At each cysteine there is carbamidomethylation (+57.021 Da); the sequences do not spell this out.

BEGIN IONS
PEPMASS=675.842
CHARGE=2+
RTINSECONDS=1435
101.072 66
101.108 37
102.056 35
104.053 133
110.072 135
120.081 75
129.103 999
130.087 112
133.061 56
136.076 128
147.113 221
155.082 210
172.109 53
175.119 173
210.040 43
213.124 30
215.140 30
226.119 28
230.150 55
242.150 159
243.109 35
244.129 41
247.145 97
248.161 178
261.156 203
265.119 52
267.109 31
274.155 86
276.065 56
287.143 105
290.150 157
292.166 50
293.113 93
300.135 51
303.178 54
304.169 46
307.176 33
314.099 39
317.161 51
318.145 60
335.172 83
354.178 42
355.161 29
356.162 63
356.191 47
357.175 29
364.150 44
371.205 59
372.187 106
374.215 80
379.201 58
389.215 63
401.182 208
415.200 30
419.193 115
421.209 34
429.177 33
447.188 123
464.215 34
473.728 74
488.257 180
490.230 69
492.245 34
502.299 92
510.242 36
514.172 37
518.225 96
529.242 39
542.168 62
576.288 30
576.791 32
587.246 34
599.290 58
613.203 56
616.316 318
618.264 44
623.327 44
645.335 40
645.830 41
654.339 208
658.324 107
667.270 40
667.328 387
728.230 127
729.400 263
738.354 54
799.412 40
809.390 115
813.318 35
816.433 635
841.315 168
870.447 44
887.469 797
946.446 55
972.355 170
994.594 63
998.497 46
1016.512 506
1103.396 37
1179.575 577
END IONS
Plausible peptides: {"(+43.01)-KYEASLQNAQR": 0.90}
Calculated monoisotopic mass: 1349.6688 Da
Intensity explained: 47%
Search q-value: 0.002
Source protein: Major antigen-like (LOC116302485, A0A6P8ILG1)
Protein positions: 252-262
Residues the ladder does not order: none
Peak labels: 101.072: imm. Q, 101.108: imm. K, 102.056: imm. E, 136.076: imm. Y, 172.109: b1, 175.119: y1, 242.150: int LQ, 243.109: int QN, 265.119: int YE-CO, 293.113: int YE, 303.178: y2, 307.176: a2, 317.161: b2-H2O, 318.145: b2-NH3, 335.172: b2, 356.191: int LQN, 364.150: int YEA, 374.215: y3, 447.188: b3-NH3, 464.215: b3, 488.257: y4, 518.225: b4-NH3, 599.290: y5-NH3, 616.316: y5, 667.328: precursor-NH3^2, 729.400: y6, 799.412: y7-NH3, 816.433: y7, 870.447: y8-NH3, 887.469: y8, 998.497: y9-H2O, 1016.512: y9, 1179.575: y10

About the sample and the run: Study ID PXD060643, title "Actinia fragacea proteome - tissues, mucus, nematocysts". Species: Actinia fragacea. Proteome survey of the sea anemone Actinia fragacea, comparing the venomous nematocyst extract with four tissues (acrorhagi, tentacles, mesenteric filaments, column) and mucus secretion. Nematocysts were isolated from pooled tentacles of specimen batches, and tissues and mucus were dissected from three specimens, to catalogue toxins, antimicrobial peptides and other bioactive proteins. Sample details: extract: SDT buffer protein extract, trypsin digest. For digestion, trypsin was used. Precursors were fragmented using HCD; instrument: Q Exactive HF.